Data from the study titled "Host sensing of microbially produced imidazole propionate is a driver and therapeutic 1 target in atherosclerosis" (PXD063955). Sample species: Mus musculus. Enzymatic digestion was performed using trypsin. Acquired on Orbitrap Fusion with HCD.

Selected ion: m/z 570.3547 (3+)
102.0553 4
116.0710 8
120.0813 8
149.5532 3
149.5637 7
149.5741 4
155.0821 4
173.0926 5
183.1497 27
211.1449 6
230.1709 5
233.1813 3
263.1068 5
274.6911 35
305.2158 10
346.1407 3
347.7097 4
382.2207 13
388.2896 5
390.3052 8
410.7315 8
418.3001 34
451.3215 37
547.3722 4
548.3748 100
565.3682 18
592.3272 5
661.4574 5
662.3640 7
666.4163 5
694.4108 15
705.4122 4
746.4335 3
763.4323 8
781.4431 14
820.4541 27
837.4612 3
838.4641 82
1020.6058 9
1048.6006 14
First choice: (+304.21)-IFESGPILPK(+304.21)
Estimated confidence: 99%
Alternative assignments: none found
PTMs: a TMTpro tag on the N-terminus and a TMTpro tag on K10
Elemental formula: C69[13C]14H135N13[15N]4O20
Monoisotopic mass: 1708.0420 Da
Precursor error: +0.1 ppm
Cleavages seen: 8 of 9
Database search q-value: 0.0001
Protein: Targeting protein for Xklp2 (Tpx2, A2APB8)
Position in protein: 411-420
Neutral mass: 1708.042 Da
Order not fixed by the main ion series: P6-I7
Annotation:
548.3748: y(2)+
838.4641: b(5)+
451.3215: y(1)+
274.6911: y(2)++
418.3001: b(1)+
183.1497: int PI-CO
820.4541: b(5)-H2O+
565.3682: b(2)+
694.4108: b(3)+
1048.6006: b(7)+
781.4431: b(4)+
305.2158: intact tag
1020.6058: a(7)+
390.3052: a(1)+
763.4323: b(4)-H2O+
120.0813: imm(F)
211.1449: int PI
661.4574: y(3)+
666.4163: a(3)+
155.0821: int GP
102.0553: imm(E)